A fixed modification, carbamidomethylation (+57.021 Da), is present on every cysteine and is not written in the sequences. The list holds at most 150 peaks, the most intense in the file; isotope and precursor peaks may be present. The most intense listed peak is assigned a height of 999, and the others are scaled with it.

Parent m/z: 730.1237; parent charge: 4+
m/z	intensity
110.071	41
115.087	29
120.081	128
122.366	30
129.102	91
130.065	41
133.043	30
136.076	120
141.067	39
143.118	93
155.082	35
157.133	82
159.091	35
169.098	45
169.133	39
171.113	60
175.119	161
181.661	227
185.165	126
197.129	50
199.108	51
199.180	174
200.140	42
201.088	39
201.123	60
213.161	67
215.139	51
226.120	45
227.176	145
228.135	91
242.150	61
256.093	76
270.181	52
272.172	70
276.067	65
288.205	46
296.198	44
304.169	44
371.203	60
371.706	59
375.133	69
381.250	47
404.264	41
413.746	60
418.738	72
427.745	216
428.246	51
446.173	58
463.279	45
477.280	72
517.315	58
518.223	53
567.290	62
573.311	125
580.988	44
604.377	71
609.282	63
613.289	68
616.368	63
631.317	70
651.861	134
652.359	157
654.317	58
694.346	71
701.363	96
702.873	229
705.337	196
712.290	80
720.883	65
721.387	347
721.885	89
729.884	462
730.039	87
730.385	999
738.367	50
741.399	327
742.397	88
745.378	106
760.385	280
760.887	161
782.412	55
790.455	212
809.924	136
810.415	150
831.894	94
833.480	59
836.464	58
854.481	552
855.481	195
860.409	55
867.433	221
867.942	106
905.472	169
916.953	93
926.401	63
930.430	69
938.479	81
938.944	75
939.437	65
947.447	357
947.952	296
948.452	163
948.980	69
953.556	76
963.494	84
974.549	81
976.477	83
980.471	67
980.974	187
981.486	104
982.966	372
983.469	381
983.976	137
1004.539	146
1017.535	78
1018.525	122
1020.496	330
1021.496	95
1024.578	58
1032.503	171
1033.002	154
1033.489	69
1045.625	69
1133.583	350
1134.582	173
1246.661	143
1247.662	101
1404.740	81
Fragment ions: 133.04 (immonium C(cam)) | 143.12 (int VA-CO) | 169.10 (int PA) | 169.13 (int VP-CO) | 171.11 (int VA) | 175.12 (y1) | 185.17 (int LV-CO) | 197.13 (int VP) | 199.11 (int PT) | 199.18 (int LL-CO) | 201.12 (int TV) | 213.16 (int LV) | 215.14 (int TL) | 227.18 (int LL) | 276.07 (int CD) | 371.20 (b7 2+) | 375.13 (int CDV) | 381.25 (int VPAL) | 404.26 (y3) | 418.74 (b8-H2O 2+) | 427.75 (b8 2+) | 428.25 (b8 2+ M+1) | 446.17 (int VACD) | 477.28 (b9 2+) | 567.29 (y10 2+) | 573.31 (b5) | 604.38 (y5) | 652.36 (b6-H2O) | 702.87 (y13 2+) | 741.40 (b7) | 742.40 (b7 M+1) | 760.39 (y14 2+) | 760.89 (y14 2+ M+1) | 809.92 (y15 2+) | 836.46 (b8-H2O) | 854.48 (b8) | 855.48 (b8 M+1) | 867.43 (y16 2+) | 867.94 (y16 2+ M+1) | 905.47 (y8) | 938.94 (y17-NH3 2+) | 939.44 (y17-NH3 2+ M+1) | 947.45 (y17 2+) | 947.95 (y17 2+ M+1) | 948.45 (y17 2+ M+2) | 953.56 (b9) | 982.97 (y18 2+) | 983.47 (y18 2+ M+1) | 983.98 (y18 2+ M+2) | 1020.50 (y9) | 1021.50 (y9 M+1) | 1024.58 (b10) | 1032.50 (y19 2+) | 1033.00 (y19 2+ M+1) | 1133.58 (y10) | 1134.58 (y10 M+1) | 1246.66 (y11) | 1247.66 (y11 M+1) | 1404.74 (y13)
Candidates, best first:
- M[Oxidation]KPTVPALVACDVDGTLLDDGETVTKR 99%
Molecular formula: C123H209N33O44S2
Mass error: +2.9 ppm
Share of listed intensity explained: 55%
Bond coverage: 16 of 26
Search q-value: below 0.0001
Neutral mass: 2916.466 Da
Residues whose order the peaks leave open: M1-V5, P6-A7, G15-T16, D20-E22, T23-V24, T25-K26

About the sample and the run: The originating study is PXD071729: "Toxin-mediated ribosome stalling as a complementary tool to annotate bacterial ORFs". This one is from Mycobacterium tuberculosis H37Rv. Protease: trypsin. Measurements were performed with Orbitrap Eclipse as the instrument.